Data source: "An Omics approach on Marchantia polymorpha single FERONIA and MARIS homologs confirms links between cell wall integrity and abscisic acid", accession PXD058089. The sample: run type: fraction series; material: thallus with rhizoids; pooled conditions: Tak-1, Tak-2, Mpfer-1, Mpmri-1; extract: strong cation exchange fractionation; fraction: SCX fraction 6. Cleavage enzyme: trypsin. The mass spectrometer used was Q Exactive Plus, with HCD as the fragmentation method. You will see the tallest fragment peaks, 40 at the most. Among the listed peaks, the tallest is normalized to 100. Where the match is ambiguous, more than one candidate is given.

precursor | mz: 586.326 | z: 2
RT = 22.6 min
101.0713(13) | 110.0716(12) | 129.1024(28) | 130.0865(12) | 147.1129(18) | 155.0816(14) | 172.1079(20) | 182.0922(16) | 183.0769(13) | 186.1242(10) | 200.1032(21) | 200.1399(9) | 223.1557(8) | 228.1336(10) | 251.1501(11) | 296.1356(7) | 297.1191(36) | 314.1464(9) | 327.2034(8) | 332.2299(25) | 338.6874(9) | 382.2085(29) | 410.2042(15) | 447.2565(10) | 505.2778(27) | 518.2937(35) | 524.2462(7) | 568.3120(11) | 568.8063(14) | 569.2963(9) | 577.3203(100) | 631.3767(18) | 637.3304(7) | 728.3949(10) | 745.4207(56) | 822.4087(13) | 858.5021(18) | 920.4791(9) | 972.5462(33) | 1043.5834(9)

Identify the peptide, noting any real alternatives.
QANINIADGKK
Chance of being right: 99%

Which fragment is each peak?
{"y1": 147.11, "y3": 332.23, "y4": 447.26, "y5": 518.29, "y6": 631.38, "y7": 745.42, "y8": 858.50, "y9": 972.55, "y10": 1043.58, "b2": 200.10, "b3": 314.15, "y1-H2O": 129.10, "y1-NH3": 130.09, "y7-NH3": 728.39, "b2-H2O": 182.09, "b2-NH3": 183.08, "b3-H2O": 296.14, "b3-NH3": 297.12, "b4-NH3": 410.20, "b5-NH3": 524.25, "b6-NH3": 637.33, "b8-H2O": 822.41, "a1": 101.07, "a2": 172.11, "parent-H2O++": 577.32, "int(GK)": 186.12, "int(NI-CO)": 200.14, "int(NI)": 228.13}

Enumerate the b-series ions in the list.
b2 and b3.

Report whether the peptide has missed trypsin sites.
It contains 1, located after K10.

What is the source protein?
Band 7 domain-containing protein (AXG93_4485s1080, A0A176WH56), residues 334 to 344 (shared; other genes: 1).

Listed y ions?
y1, y3, y4, y5, y6, y7, y8, y9 and y10.